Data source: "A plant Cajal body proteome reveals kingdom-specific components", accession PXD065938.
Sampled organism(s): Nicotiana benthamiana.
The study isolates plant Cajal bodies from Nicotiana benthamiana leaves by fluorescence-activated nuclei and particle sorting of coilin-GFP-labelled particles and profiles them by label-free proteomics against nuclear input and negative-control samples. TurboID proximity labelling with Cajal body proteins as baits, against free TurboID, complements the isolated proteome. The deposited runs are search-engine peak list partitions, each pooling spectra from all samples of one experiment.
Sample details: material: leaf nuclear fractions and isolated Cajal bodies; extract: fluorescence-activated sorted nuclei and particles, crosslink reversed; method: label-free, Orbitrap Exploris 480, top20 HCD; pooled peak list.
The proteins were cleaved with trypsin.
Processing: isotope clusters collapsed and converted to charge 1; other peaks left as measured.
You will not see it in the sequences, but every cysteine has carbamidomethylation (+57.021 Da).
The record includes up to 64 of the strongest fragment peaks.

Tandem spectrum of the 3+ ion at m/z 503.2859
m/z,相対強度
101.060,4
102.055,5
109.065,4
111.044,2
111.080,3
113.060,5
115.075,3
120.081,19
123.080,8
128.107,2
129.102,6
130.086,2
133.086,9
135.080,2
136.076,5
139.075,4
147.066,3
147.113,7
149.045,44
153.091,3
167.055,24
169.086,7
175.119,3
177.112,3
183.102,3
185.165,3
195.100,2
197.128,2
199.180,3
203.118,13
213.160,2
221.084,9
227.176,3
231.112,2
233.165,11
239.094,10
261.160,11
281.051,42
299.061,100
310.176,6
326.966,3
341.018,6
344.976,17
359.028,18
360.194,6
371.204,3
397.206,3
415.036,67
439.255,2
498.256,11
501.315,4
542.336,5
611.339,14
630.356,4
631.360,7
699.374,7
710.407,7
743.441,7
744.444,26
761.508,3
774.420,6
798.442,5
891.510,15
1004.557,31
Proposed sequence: VIM[Oxidation]PLEVVLTSYK (very likely, 90%)
Elemental formula: C70H118N14O20S; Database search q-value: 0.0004
Explained peaks:
Imm-E 102.055
y1-H2O 129.102
y1-NH3 130.086
Imm-Y 136.076
y1 147.113
a2 185.165
b2 213.160
y2 310.176
b3 360.194
y3 397.206
y4 498.256
y5 611.339
b6 699.374
y6 710.407
b7 798.442